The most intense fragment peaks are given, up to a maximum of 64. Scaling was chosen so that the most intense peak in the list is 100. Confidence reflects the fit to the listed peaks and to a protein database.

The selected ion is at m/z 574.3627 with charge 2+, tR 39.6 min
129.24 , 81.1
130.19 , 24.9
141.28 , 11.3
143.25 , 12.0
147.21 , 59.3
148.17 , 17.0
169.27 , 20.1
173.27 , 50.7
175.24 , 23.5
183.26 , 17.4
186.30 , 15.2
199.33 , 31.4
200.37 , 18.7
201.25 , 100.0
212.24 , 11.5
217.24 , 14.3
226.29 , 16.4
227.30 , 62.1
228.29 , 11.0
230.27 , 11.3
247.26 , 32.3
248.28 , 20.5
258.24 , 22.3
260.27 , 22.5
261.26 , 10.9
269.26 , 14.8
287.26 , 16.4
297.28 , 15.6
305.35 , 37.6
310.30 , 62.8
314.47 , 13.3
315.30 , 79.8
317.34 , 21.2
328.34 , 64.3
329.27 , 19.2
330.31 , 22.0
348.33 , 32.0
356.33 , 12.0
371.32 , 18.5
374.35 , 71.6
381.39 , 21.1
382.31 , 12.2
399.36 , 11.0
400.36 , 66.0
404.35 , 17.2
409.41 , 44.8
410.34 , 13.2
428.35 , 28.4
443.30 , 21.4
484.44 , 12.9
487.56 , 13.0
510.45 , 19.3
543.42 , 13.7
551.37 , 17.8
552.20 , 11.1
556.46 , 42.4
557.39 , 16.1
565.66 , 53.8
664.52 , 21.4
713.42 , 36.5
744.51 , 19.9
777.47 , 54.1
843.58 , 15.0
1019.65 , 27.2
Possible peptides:
  KGK[Carbamidomethyl]ILFVGTK - 0.85
Mods: carbamidomethylation on K3
Formula: C54H94N14O13
Calculated mass: 1146.7125 Da
Share of listed intensity explained: 28%
Backbone bonds with an ion: 8 of 9
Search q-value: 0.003
Interpreted peaks: 129.24 y1-H2O | 147.21 y1 | 777.47 y7 | 565.66 parent-H2O^2+ | 305.35 y3 | 1019.65 y9 | 664.52 y6 | 169.27 b2-NH3 | 744.51 b6 | 510.45 y9^2+ | 371.32 b3 | 551.37 y5 | 404.35 y4 | 287.26 y3-H2O | 186.30 b2 | 843.58 b7 | 484.44 b4 | 230.27 y2-H2O

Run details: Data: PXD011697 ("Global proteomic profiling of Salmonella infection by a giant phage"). Sample from Salmonella phage SPN3US. Sample conditions: material: cells; medium: M9CA medium with glucose. The proteins were cleaved with trypsin. The measurements were made on Orbitrap Fusion Lumos. MS2 resolution: low (0.5 m/z tolerance).